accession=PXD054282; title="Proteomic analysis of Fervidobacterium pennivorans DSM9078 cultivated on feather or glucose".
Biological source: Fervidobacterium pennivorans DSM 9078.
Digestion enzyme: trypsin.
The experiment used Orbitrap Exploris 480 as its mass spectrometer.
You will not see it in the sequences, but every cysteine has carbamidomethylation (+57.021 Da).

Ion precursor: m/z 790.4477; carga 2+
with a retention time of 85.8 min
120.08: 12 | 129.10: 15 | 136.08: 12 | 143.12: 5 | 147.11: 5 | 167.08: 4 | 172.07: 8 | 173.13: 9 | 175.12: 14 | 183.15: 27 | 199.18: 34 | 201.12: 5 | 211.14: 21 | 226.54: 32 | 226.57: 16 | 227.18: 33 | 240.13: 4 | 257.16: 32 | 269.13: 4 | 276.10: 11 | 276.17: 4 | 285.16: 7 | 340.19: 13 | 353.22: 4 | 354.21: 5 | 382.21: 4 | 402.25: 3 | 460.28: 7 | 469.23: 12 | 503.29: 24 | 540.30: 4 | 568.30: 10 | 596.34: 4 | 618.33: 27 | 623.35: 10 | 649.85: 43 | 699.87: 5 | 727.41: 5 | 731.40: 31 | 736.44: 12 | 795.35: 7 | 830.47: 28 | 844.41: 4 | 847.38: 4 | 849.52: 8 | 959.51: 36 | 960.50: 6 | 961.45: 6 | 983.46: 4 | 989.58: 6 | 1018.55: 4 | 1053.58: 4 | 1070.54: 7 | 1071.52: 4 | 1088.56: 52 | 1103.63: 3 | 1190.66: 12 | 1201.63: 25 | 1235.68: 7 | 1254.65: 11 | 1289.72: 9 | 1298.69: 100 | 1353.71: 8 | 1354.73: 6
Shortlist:
  LIVSNGM(+15.99)ILYALTR	99%
Modifications: oxidation on M7
Molecular formula: C71H122N18O20S
Bond coverage: 9 of 13
Taxon: Fervidobacterium pennivorans
Precursor neutral mass: 1578.881 Da
Labelled peaks: 175.12 y1 | 276.17 y2 | 460.28 y4 | 623.35 y5 | 736.44 y6 | 849.52 y7 | 1053.58 y9 | 1254.65 y11 | 1353.71 y12 | 227.18 b2 | 989.58 y9-CH4SO | 1190.66 y11-CH4SO | 1289.72 y12-CH4SO | 199.18 a2 | 136.08 imm Y